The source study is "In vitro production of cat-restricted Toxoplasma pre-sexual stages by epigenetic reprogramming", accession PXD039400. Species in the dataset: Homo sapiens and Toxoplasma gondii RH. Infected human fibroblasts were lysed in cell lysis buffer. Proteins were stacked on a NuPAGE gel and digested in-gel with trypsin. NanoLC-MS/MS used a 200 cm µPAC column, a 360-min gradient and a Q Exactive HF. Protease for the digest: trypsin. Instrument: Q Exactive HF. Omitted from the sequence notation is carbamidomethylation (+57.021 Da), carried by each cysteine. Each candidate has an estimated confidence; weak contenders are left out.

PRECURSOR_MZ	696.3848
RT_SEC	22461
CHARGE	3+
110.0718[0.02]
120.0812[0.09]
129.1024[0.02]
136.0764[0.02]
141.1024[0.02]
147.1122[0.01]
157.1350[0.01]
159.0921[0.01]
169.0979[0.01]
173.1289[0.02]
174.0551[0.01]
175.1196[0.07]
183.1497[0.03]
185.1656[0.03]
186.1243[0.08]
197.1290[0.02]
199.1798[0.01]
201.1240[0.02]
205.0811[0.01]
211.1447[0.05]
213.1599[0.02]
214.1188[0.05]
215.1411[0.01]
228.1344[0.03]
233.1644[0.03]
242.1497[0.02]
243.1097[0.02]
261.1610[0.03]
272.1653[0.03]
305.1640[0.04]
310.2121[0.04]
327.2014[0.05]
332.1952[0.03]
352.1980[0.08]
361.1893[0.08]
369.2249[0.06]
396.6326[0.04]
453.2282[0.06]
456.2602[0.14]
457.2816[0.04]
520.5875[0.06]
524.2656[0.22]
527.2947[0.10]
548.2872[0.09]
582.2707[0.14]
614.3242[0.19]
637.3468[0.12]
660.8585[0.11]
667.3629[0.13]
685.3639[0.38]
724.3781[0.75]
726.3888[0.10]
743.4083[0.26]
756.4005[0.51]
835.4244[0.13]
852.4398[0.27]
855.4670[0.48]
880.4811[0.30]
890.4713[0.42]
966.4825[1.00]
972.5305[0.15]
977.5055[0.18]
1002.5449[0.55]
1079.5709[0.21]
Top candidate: NVFLAGLQELFVAASASPPR (0.99)
Mods: none
Precursor error: +5.5 ppm
Neutral mass: 2086.133 Da
Matched peaks:
1002.5449 → y10
756.4005 → y8
855.4670 → y9
685.3639 → y7
743.4083 → y14++
614.3242 → y6
456.2602 → y4
527.2947 → y5
120.0812 → imm. F
186.1243 → a2
352.1980 → y3-NH3
361.1893 → b3
175.1196 → y1
369.2249 → y3
214.1188 → b2
332.1952 → int(FLA)
261.1610 → int(FL)
233.1644 → int(FL-CO)
242.1497 → int(LQ)